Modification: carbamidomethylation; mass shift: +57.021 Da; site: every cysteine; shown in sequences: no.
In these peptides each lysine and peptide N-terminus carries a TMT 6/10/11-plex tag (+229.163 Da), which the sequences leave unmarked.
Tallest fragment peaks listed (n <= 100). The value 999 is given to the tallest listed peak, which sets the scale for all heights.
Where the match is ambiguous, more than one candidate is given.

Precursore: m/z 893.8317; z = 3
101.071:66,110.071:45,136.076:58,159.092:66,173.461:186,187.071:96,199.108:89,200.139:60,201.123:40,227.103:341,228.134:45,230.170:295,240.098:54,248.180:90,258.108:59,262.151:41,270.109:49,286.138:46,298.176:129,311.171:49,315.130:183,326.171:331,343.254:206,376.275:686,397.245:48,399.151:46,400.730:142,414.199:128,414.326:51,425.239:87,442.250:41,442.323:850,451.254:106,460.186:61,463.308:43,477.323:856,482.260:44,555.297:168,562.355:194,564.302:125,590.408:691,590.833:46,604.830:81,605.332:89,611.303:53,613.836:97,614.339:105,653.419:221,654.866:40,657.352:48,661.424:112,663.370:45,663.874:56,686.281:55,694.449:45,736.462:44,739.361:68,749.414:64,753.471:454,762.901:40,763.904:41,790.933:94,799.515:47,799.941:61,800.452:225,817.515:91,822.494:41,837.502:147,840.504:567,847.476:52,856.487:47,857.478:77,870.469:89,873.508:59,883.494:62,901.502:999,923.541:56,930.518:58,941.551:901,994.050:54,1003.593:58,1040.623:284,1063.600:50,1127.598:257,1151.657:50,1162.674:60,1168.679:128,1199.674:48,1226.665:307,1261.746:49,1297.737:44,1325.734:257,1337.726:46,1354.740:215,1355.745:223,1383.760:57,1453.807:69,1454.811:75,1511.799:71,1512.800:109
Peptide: LVPNM[Oxidation]TPEVVGEQVTSYLTK
Probability: 0.99
Calculated monoisotopic mass: 2678.4607 Da; Precursor error: +4.7 ppm; Backbone bonds with an ion: 16 of 19; Source protein: Cytosolic non-specific dipeptidase (CNDP2, Q96KP4); Protein positions: 344-363; Organism: Homo sapiens
Ions assigned:
* 101.07 = imm(Q)
* 136.08 = imm(Y)
* 187.07 = internal-GE
* 199.11 = internal-TP
* 200.14 = internal-QV-CO
* 201.12 = internal-VT
* 227.10 = internal-PE
* 228.13 = internal-QV
* 230.17 = intact tag
* 240.10 = internal-EQ-H2O
* 258.11 = internal-EQ
* 286.14 = internal-VGE
* 311.17 = internal-VPN
* 315.13 = internal-GEQ
* 326.17 = internal-PEV
* 343.25 = b1
* 376.28 = y1
* 414.20 = internal-VGEQ
* 414.33 = a2
* 425.24 = internal-PEVV
* 442.32 = b2
* 460.19 = internal-PNM[Oxidation]T
* 477.32 = y2
* 482.26 = internal-PEVVG
* 590.41 = y3
* 611.30 = internal-PEVVGE
* 653.42 = b4
* 686.28 = internal-PNM[Oxidation]TPE
* 753.47 = y4
* 800.45 = b5
* 822.49 = y5-H2O
* 837.50 = b6-CH4SO
* 840.50 = y5
* 873.51 = a6
* 883.49 = b6-H2O
* 901.50 = b6
* 923.54 = y6-H2O
* 941.55 = y6
* 1040.62 = y7
* 1063.60 = b8-CH4SO
* 1127.60 = b8
* 1151.66 = y8-NH3
* 1162.67 = b9-CH4SO
* 1168.68 = y8
* 1226.67 = b9
* 1297.74 = a10
* 1325.73 = b10
* 1337.73 = y10-NH3
* 1354.74 = y10
* 1355.75 = y10 isotope
* 1453.81 = y11
* 1454.81 = y11 isotope
* 1511.80 = b12
* 1512.80 = b12 isotope

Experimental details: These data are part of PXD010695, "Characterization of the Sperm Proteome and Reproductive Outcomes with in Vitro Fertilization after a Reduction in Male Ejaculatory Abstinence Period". The sample material stems from Homo sapiens. The sample: material: sperm from semen; clinical group: normal. Proteins were cut into peptides with trypsin. Fragment spectra were generated by HCD and measured on Orbitrap Fusion.